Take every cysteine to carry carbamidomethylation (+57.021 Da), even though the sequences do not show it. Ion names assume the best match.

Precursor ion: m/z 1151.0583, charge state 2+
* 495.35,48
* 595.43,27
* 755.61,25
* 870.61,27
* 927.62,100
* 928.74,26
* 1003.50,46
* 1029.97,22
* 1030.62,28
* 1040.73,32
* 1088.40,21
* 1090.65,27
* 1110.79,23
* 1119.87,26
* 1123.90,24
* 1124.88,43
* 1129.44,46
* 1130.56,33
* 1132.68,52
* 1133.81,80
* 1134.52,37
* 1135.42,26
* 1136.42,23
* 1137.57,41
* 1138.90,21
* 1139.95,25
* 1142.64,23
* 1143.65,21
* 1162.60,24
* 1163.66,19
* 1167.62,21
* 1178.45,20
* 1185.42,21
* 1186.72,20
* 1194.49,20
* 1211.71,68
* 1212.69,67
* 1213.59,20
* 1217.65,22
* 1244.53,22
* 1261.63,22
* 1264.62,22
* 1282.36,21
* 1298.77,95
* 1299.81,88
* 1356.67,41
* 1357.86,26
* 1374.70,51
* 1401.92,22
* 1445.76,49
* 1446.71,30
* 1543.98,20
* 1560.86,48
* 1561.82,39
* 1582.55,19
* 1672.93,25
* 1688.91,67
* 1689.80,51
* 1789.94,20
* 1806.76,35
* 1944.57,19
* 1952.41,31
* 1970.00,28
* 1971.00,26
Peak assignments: 495.35 = y4, 595.43 = b5-H2O, 755.61 = y6, 870.61 = y7, 927.62 = y8, 928.74 = y8 iso1, 1003.50 = b8, 1040.73 = y9, 1090.65 = b9, 1211.71 = y11, 1261.63 = b11, 1298.77 = y12, 1299.81 = y12 iso1, 1374.70 = b12, 1445.76 = y13, 1446.71 = y13 iso1, 1560.86 = y14, 1561.82 = y14 iso1, 1688.91 = y15, 1689.80 = y15 iso1, 1789.94 = b16-NH3, 1970.00 = b17, 1971.00 = b17 iso1
Rank 1: EIQEIQDFSGNLGDFIYGQK
Confidence in the match: confident, 99%
Other candidates: -
Formula: C103H153N25O35
Calculated monoisotopic mass: 2300.0961 Da
Mass error: +2.6 ppm
Share of listed intensity explained: 47%
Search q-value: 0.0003
From protein: Microtubule-actin cross-linking factor 1, isoforms 1/2/3/4 (Macf1, Q9QXZ0)
Stretches of unproven order: E1-I5, G10-N11, F15-I16, G18-K20

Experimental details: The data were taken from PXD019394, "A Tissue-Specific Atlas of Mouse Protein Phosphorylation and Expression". The specimen is from Mus musculus. Conditions of this sample: run type: fraction series; material: brain; extract: whole proteome, in-gel tryptic digest; fraction: 1. The proteins were cleaved with trypsin. The peptide ions were fragmented by CID; the mass spectrometer was LTQ Orbitrap. The fragment scans are low resolution (about ±0.5 m/z).